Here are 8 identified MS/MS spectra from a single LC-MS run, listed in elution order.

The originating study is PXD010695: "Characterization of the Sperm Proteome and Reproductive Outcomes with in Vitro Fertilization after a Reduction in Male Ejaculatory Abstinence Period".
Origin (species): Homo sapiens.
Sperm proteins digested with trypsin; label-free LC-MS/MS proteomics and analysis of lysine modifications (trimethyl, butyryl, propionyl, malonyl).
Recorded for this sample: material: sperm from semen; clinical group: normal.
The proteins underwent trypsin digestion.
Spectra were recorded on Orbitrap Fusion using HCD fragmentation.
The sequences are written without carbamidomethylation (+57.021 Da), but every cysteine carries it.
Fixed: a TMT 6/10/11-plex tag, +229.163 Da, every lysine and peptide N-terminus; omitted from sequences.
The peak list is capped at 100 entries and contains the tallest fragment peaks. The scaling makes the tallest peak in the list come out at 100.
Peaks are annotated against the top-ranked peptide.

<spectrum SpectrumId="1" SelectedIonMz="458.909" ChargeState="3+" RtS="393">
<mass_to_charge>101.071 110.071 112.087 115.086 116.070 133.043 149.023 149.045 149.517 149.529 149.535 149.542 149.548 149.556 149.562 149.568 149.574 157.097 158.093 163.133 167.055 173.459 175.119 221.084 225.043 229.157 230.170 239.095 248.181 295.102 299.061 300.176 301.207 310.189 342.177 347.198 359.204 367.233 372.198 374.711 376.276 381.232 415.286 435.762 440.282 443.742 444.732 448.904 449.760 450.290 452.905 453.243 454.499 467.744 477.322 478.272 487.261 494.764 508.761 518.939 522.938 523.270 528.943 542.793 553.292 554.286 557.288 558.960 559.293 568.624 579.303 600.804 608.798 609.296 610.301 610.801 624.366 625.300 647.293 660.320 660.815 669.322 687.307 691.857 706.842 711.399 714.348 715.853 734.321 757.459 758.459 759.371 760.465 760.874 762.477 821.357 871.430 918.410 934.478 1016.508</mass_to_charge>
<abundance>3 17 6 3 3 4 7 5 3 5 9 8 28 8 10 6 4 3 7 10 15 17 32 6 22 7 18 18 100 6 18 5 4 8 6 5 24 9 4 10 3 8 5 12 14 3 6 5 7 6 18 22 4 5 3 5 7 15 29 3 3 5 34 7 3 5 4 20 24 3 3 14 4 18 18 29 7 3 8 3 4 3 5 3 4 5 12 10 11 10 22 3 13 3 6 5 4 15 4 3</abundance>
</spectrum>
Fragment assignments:
* 101.071 = immonium Q
* 112.087 = immonium R-NH3
* 133.043 = immonium C(cam)
* 158.093 = y1-NH3+
* 175.119 = y1+
* 229.157 = b2++
* 230.170 = intact tag
* 301.207 = b1+
* 342.177 = y3-NH3+
* 359.204 = y3+
* 440.282 = b2-NH3+
* 444.732 = b6++
* 452.905 = precursor-H2O+++
* 453.243 = precursor-H2O+++ isotope
* 487.261 = y4+
* 508.761 = b7++
* 557.288 = b8++
* 600.804 = b9++
* 624.366 = b4-NH3+
* 647.293 = y5+
* 711.399 = b5-NH3+
* 734.321 = y6+
* 821.357 = y7+
* 871.430 = b6-NH3+
* 918.410 = y8+
* 1016.508 = b7+
Possible peptides:
1. ARPSSCQPSR	99%
Modified residues: only the fixed ones; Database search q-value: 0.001; Protein: Armadillo repeat-containing protein 12 (ARMC12, Q5T9G4); Neutral mass: 1373.705 Da; Residues the ladder does not order: none

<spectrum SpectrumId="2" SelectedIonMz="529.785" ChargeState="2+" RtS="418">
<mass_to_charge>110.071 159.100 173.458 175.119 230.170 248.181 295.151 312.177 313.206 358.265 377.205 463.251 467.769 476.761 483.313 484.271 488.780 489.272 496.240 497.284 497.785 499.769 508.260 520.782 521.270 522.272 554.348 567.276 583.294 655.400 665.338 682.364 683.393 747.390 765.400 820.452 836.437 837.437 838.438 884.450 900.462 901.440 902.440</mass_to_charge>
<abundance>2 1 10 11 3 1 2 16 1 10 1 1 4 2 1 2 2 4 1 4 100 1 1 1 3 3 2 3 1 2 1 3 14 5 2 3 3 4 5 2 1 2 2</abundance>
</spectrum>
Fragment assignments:
* 110.071 = immonium H
* 175.119 = y1+
* 230.170 = intact tag
* 295.151 = y2-NH3+
* 312.177 = y2+
* 377.205 = b1+
* 483.313 = b3-CH4SO+
* 497.785 = precursor-CH4SO++
* 520.782 = precursor-H2O++
* 521.270 = precursor-NH3++
* 554.348 = b4-CH4SO+
* 583.294 = y5+
* 665.338 = y6-NH3+
* 682.364 = y6+
* 683.393 = b5-CH4SO+
* 747.390 = b5+
* 820.452 = b6-CH4SO+
* 884.450 = b6+
Possible peptides:
1. M(ox)VAAEHR	95%
Modified residues: oxidation on M1; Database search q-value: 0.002; Protein: Nuclear pore complex-interacting protein family member B6 (NPIPB6, E9PJ23); Neutral mass: 1057.555 Da; Residues the ladder does not order: A3-E5

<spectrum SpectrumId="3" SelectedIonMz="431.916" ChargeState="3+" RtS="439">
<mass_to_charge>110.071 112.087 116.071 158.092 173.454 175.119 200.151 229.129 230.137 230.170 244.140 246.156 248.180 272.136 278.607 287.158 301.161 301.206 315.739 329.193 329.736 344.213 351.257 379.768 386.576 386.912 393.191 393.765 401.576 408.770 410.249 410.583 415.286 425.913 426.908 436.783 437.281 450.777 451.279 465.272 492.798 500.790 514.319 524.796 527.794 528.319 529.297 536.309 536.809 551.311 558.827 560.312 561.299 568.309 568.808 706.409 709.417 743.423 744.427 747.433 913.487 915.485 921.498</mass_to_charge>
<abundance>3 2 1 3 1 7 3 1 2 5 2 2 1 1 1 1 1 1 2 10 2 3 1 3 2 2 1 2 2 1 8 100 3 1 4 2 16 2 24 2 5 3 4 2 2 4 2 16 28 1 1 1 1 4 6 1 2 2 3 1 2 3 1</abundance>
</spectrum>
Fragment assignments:
* 112.087 = immonium R-NH3
* 158.092 = y1-NH3+
* 175.119 = y1+
* 229.129 = y2-NH3+
* 230.170 = intact tag
* 246.156 = y2+
* 301.206 = b1+
* 329.193 = y3-CH4SO+
* 329.736 = b2++
* 393.191 = y3+
* 393.765 = b3++
* 410.583 = precursor-CH4SO+++
* 425.913 = precursor-H2O+++
* 451.279 = b4++
* 524.796 = b5++
* 551.311 = b6-H2O++
* 560.312 = b6++
Possible peptides:
1. AKQDM(ox)AR	99%
Modified residues: oxidation on M5; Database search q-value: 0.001; Neutral mass: 1292.726 Da; Residues the ladder does not order: none

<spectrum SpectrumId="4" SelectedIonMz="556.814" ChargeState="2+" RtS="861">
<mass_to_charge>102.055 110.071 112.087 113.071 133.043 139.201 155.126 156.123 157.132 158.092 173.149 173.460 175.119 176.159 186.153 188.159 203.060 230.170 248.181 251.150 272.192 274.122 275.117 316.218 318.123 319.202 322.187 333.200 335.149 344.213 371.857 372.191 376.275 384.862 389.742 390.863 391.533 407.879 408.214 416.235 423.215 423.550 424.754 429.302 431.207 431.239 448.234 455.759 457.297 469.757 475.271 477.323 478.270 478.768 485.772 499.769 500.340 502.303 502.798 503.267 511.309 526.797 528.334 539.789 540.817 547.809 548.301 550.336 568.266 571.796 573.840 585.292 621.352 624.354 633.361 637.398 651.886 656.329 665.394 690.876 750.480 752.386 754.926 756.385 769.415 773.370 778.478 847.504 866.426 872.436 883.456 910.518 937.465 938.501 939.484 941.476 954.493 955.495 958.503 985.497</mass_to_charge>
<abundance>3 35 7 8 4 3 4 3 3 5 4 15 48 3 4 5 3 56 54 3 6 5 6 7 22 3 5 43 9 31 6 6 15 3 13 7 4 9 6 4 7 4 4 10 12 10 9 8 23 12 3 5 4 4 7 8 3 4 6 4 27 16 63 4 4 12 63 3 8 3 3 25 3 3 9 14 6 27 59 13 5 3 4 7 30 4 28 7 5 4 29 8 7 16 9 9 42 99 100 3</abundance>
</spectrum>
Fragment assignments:
* 110.071 = immonium H
* 112.087 = immonium R-NH3
* 133.043 = immonium C(cam)
* 158.092 = y1-NH3+
* 175.119 = y1+
* 230.170 = intact tag
* 251.150 = int(HL)
* 274.122 = int(LC)
* 316.218 = a1+
* 318.123 = y2-NH3+
* 322.187 = int(LAH)
* 333.200 = b4++
* 335.149 = y2+
* 344.213 = b1+
* 389.742 = b5++
* 429.302 = a2+
* 431.207 = y3-NH3+
* 448.234 = y3+
* 457.297 = b2+
* 469.757 = b6++
* 500.340 = a3+
* 511.309 = b3-NH3+
* 528.334 = b3+
* 547.809 = precursor-H2O++
* 548.301 = precursor-NH3++
* 568.266 = y4-NH3+
* 585.292 = y4+
* 637.398 = a4+
* 656.329 = y5+
* 665.394 = b4+
* 750.480 = a5+
* 752.386 = y6-NH3+
* 769.415 = y6+
* 778.478 = b5+
* 910.518 = a6+
* 938.501 = b6+
Possible peptides:
1. NLAHLCR	99%
Modified residues: only the fixed ones; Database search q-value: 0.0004; Protein: IQ domain-containing protein N (IQCN, Q9H0B3); Neutral mass: 1111.613 Da; Residues the ladder does not order: none

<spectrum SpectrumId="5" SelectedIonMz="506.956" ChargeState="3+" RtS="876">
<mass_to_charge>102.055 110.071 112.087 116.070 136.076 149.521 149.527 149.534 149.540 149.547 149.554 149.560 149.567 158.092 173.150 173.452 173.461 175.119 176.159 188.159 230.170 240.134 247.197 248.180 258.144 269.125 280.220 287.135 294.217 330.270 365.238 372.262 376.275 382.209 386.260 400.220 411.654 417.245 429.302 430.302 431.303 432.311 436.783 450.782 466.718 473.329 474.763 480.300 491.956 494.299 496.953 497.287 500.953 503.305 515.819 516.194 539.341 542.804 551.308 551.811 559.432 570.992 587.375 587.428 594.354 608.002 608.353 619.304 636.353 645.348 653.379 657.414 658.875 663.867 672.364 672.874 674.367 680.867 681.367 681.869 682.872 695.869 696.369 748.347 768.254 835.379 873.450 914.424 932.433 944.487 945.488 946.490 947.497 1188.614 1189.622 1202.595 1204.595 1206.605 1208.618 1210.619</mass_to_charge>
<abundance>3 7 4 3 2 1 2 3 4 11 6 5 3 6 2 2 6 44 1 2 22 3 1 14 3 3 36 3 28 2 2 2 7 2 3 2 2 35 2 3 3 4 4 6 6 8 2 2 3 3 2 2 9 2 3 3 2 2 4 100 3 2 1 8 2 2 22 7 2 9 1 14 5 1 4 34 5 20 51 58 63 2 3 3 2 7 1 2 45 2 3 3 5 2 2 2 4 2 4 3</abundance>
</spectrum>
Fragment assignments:
* 102.055 = immonium E
* 112.087 = immonium R-NH3
* 158.092 = y1-NH3+
* 175.119 = y1+
* 230.170 = intact tag
* 287.135 = y2-NH3+
* 294.217 = b1++
* 386.260 = b3++
* 400.220 = y3-NH3+
* 417.245 = y3+
* 450.782 = b4++
* 466.718 = y8++
* 494.299 = b5++
* 500.953 = precursor-H2O+++
* 516.194 = int(PSESD)
* 542.804 = b6-H2O++
* 551.811 = b6++
* 559.432 = a1+
* 587.428 = b1+
* 608.353 = b7++
* 619.304 = y5+
* 663.867 = b8-H2O++
* 672.874 = b8++
* 748.347 = y6+
* 835.379 = y7+
* 914.424 = y8-H2O+
* 932.433 = y8+
Possible peptides:
1. KPSESDLER	99%
Modified residues: only the fixed ones; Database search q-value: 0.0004; Protein: Dynein axonemal heavy chain 3 (DNAH3, Q8TD57); Neutral mass: 1517.846 Da; Residues the ladder does not order: none

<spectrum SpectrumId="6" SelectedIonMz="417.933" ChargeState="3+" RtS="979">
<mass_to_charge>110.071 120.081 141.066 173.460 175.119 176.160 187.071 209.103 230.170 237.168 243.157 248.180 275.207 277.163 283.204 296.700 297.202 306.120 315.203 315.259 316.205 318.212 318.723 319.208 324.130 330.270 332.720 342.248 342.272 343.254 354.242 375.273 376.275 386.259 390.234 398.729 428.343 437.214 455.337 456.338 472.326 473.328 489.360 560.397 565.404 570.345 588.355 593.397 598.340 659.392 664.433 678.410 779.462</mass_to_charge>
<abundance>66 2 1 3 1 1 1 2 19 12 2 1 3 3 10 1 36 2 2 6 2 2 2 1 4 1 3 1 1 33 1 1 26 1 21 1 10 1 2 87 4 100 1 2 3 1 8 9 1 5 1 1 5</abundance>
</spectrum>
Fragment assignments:
* 110.071 = immonium H
* 187.071 = int(AD)
* 209.103 = int(HA)
* 230.170 = intact tag
* 237.168 = y2++
* 297.202 = b3++
* 315.259 = a1+
* 324.130 = int(HAD)
* 332.720 = b4++
* 343.254 = b1+
* 376.275 = y1+
* 390.234 = b5++
* 398.729 = y5++
* 428.343 = a2+
* 437.214 = int(IHAD)
* 456.338 = b2+
* 473.328 = y2+
* 565.404 = a3+
* 570.345 = y3-H2O+
* 588.355 = y3+
* 593.397 = b3+
* 659.392 = y4+
* 664.433 = b4+
* 779.462 = b5+
Possible peptides:
1. LIHADPK	99%
Modified residues: only the fixed ones; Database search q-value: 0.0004; Protein: Neurofibromin (NF1, P21359); Neutral mass: 1250.777 Da; Residues the ladder does not order: none

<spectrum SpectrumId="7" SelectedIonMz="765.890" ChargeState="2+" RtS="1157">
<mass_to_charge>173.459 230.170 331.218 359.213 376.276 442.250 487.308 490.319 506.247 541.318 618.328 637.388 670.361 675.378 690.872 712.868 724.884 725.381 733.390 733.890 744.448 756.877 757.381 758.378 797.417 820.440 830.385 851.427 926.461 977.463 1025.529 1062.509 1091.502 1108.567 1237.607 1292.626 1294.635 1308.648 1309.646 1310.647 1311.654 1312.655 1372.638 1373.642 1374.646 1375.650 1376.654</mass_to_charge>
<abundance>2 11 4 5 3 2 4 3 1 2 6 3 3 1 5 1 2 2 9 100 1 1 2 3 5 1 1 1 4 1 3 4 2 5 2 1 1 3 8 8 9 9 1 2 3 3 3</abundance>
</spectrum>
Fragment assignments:
* 230.170 = intact tag
* 331.218 = a1+
* 359.213 = b1+
* 376.276 = y1+
* 442.250 = b2-CH4SO+
* 490.319 = y2+
* 506.247 = b2+
* 541.318 = b3-CH4SO+
* 637.388 = y3+
* 670.361 = b4-CH4SO+
* 733.890 = precursor-CH4SO++
* 756.877 = precursor-H2O++
* 757.381 = precursor-NH3++
* 797.417 = y4+
* 830.385 = b5-CH4SO+
* 926.461 = y5+
* 977.463 = b6-CH4SO+
* 1025.529 = y6+
* 1091.502 = b7-CH4SO+
* 1108.567 = y7-CH4SO+
Possible peptides:
1. EM(ox)VECFNK	90%
Modified residues: oxidation on M2; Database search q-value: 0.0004; Protein: Delta(3,5)-Delta(2,4)-dienoyl-CoA isomerase, mitochondrial (ECH1, Q13011); Neutral mass: 1529.765 Da; Residues the ladder does not order: none

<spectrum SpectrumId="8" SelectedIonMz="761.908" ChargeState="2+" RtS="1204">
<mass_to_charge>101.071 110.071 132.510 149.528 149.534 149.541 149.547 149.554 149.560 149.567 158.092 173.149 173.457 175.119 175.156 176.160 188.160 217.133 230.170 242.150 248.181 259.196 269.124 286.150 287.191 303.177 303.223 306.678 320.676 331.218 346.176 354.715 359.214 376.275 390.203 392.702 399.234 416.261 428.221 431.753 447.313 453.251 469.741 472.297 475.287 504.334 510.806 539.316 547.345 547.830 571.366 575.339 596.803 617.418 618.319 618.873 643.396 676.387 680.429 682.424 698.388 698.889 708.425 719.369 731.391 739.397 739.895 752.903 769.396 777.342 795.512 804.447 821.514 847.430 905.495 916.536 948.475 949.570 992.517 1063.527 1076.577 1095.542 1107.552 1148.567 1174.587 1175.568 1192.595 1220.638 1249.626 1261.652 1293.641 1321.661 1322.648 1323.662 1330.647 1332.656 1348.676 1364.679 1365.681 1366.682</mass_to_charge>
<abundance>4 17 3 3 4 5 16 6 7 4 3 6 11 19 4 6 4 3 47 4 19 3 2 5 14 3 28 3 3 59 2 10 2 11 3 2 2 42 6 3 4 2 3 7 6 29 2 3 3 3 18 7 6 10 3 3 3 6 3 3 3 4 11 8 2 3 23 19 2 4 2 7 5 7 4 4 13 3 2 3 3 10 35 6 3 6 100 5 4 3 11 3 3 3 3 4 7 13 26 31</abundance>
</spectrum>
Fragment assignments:
* 101.071 = immonium Q
* 158.092 = y1-NH3+
* 175.119 = y1+
* 230.170 = intact tag
* 242.150 = int(LQ)
* 286.150 = y2-NH3+
* 303.177 = y2+
* 303.223 = a1+
* 331.218 = b1+
* 346.176 = int(PFT)
* 399.234 = y3-NH3+
* 416.261 = y3+
* 547.345 = a3+
* 575.339 = b3+
* 596.803 = y10++
* 618.319 = y5+
* 676.387 = b4+
* 719.369 = y6+
* 752.903 = precursor-H2O++
* 804.447 = b5+
* 847.430 = y7+
* 905.495 = b6+
* 948.475 = y8+
* 992.517 = b7+
* 1095.542 = y9+
* 1107.552 = b8+
* 1174.587 = y10-H2O+
* 1175.568 = y10-NH3+
* 1192.595 = y10+
* 1220.638 = b9+
Possible peptides:
1. TPFTQTSDLQR	99%
Modified residues: only the fixed ones; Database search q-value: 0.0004; Protein: Uncharacterized protein SPEM3 (SPEM3, A0A1B0GUW6); Neutral mass: 1521.801 Da; Residues the ladder does not order: none
Probably mixed in: EIVHIQAGQCGNQIGAK, charge 3, m/z 761.09; its peaks: y1+ 376.275, y2+ 447.313, b2+ 472.297, y3+ 504.334, b3+ 571.366, y4+ 617.418, b4+ 708.425, b5+ 821.514, y7+ 916.536, b6+ 949.570, y8+ 1076.577, y10+ 1261.652